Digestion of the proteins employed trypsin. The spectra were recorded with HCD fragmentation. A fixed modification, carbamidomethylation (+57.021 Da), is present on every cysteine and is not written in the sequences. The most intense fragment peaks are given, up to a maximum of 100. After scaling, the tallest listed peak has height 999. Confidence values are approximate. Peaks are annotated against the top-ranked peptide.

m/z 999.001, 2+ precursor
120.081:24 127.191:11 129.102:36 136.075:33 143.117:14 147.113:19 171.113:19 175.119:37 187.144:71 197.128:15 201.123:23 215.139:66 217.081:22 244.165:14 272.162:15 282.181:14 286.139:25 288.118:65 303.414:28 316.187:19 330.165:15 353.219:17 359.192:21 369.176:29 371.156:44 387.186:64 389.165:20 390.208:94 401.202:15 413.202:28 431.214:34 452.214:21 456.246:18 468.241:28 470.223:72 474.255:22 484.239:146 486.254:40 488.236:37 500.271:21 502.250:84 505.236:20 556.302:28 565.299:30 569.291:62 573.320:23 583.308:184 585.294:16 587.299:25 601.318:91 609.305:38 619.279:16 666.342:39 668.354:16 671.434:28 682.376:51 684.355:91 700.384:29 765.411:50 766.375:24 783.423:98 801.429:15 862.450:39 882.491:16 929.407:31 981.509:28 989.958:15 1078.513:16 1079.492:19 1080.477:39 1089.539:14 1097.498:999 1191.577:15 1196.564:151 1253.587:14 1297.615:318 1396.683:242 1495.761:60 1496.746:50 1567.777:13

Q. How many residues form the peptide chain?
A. Peptide length = 18 residues.

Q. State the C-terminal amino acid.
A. Arginine, symbol R.

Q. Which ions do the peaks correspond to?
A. 175.119: y1 +R, 390.208: y3 +SQ, 505.236: y4 +D, 619.279: y5 +N, 929.407: y7 +YF, 1097.498: y9 +PA, 1196.564: y10 +V, 1297.615: y11 +T, 1396.683: y12 +V, 1495.761: y13 +V, 215.139: b2 +TI, 316.187: b3 +T, 431.214: b4 +D, 502.250: b5 +A, 601.318: b6 +V, 700.384: b7 +V, 801.429: b8 +T, 1079.492: y9-H2O, 1080.477: y9-NH3, 197.128: b2-H2O, 413.202: b4-H2O, 484.239: b5-H2O, 583.308: b6-H2O, 682.376: b7-H2O, 783.423: b8-H2O, 882.491: b9-H2O, 187.144: a2, 474.255: a5, 573.320: a6, 143.117: int AV-CO, 171.113: int AV, 201.123: int VT, 217.081: int TD, 286.139: int DAV, 288.118: int TDA, 330.165: int ITD, 387.186: int TDAV, 401.202: int ITDA, 120.081: imm F, 136.075: imm Y

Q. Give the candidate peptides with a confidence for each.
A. TITDAVVTVPAYFNDSQR
How sure: 0.99
Runners-up: n/a